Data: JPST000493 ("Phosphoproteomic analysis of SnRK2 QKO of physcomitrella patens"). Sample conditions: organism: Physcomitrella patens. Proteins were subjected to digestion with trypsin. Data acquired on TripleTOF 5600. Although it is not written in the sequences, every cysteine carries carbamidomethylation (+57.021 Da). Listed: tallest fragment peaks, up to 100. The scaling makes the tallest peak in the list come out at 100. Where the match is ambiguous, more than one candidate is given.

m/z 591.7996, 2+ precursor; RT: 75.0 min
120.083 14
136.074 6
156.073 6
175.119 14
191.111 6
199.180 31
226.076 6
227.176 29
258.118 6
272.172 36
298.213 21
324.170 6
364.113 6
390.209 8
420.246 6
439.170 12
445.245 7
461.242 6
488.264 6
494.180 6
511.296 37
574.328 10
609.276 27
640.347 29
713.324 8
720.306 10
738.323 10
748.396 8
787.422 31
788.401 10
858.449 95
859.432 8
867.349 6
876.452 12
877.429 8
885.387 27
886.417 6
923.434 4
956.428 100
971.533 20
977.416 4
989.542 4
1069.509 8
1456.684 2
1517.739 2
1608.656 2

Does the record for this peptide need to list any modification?
Yes, the peptide has phosphorylation on S8.

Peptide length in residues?
It has 10 residues.

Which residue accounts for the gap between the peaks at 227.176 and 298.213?
Gap 71.037: alanine (A), residue mass 71.037.

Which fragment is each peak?
120.083 -> imm. F | 175.119 -> y1 | 199.180 -> a2 | 227.176 -> b2 | 272.172 -> y2 | 298.213 -> b3 | 439.170 -> y3 | 461.242 -> internal LAFE | 511.296 -> y5-H3PO4 | 574.328 -> b5 | 609.276 -> y5 | 640.347 -> y6-H3PO4 | 720.306 -> y6-H2O | 738.323 -> y6 | 858.449 -> y8-H3PO4 | 885.387 -> y7 | 956.428 -> y8 | 971.533 -> y9-H3PO4 | 1069.509 -> y9

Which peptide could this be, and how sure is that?
ILAFEGLS[Phospho]PR
Confidence in the match: 99%
Other contenders: -

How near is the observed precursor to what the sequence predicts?
Since the calculated m/z is 591.7996, the error works out to +0.1 ppm.

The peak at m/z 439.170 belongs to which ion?
The peak at m/z 439.170 is y3: the last 3 residues (SPR), charge 1+.